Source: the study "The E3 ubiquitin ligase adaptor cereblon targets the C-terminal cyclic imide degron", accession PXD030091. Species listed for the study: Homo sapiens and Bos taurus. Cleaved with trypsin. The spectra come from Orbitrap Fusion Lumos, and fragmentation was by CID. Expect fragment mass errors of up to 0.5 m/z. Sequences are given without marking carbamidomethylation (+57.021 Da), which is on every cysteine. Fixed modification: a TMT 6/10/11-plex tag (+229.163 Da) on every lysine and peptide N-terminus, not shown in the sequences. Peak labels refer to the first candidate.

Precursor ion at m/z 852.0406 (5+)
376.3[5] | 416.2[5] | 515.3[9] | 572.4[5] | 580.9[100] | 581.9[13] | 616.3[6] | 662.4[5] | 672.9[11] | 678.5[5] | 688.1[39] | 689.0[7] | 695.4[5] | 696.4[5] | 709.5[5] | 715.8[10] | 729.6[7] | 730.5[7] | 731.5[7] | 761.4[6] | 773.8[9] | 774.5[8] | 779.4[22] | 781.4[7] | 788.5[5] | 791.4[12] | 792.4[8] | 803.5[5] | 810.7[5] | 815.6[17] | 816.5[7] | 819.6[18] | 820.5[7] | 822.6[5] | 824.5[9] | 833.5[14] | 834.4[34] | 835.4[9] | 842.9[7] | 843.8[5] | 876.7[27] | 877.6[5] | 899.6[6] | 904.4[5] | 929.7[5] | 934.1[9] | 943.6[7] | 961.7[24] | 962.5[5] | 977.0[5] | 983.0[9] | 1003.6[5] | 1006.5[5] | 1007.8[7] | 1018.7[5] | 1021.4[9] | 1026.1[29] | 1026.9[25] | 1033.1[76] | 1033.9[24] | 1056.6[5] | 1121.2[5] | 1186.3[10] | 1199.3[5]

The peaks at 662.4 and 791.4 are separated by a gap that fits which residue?
The spacing of 129.0 matches glutamate (E), whose residue mass is 129.0.

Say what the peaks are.
y1 +K = 376.3, y4 +TQG = 662.4, y5 +E = 791.4, y8^2 +KPE = 688.1, y17^2 = 1186.3, y20^3 +GAQ = 876.7, y22^3 +GD = 934.1, y25^3 +PAE = 1033.1, b7^2 = 580.9, b12^2 = 815.6, b17^2 = 1056.6, b18^2 +E = 1121.2, b24^3 = 961.7, b16-18^2 = 983.0, y5 M+1 = 792.4

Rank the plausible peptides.
VSQGSKDPAEGDGAQPEETPRDGDKPEETQGK (almost certain)

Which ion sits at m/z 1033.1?
At m/z 1033.1: y25^3, corresponding to the last 25 residues (PAEGDGAQPEETPRDGDKPEETQGK), charge 3+.